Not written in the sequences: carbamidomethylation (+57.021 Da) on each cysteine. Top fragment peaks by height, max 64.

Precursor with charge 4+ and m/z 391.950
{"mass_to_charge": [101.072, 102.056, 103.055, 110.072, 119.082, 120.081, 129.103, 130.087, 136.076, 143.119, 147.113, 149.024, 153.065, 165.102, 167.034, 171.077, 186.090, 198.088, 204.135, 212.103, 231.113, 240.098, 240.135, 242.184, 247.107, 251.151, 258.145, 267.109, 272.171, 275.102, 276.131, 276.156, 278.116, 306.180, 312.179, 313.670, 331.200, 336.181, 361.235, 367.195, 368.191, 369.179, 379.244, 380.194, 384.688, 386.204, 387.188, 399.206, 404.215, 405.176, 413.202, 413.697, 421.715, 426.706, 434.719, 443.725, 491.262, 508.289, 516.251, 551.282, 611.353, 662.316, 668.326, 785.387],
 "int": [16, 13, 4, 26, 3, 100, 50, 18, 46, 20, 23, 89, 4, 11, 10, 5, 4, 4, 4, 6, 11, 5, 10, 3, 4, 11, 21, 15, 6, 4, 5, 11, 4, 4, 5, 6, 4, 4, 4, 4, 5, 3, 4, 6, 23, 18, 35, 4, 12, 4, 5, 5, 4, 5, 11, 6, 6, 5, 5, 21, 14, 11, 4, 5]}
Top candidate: KLHEYNTQFQEK
Match confidence: 99%
Modified residues: none | Monoisotopic mass: 1563.7682 Da | Backbone bonds with an ion: 10 of 11 | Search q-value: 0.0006 | Source protein: Phosphatidylinositol 3-kinase regulatory subunit alpha (PIK3R1, P27986) | Location: 448-459 | Protein's organism: Homo sapiens | Observed mass: 1563.771 Da
Ion assignments: 101.072 imm Q, 102.056 imm E, 110.072 imm H, 120.081 imm F, 129.103 y1-H2O, 130.087 y1-NH3, 136.076 imm Y, 147.113 y1, 242.184 b2, 251.151 internal LH, 258.145 y2-H2O, 267.109 internal HE, 276.156 y2, 278.116 internal YN, 336.181 b5^2, 361.235 b3-H2O, 379.244 b3, 380.194 internal LHE, 384.688 b6-NH3^2, 386.204 y3-H2O, 387.188 y3-NH3, 404.215 y3, 405.176 internal FQE, 434.719 b7-H2O^2, 443.725 b7^2, 491.262 b4-NH3, 508.289 b4, 551.282 y4, 662.316 y5-NH3, 785.387 b6

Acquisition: The sample comes from Homo sapiens. Recorded for this sample: treatment: Flag-p85α plasmid transfection; extract: anti-Flag immunoprecipitation, SDS-PAGE in-gel digest. Protein digestion was performed with trypsin. Measured on Q Exactive (HCD).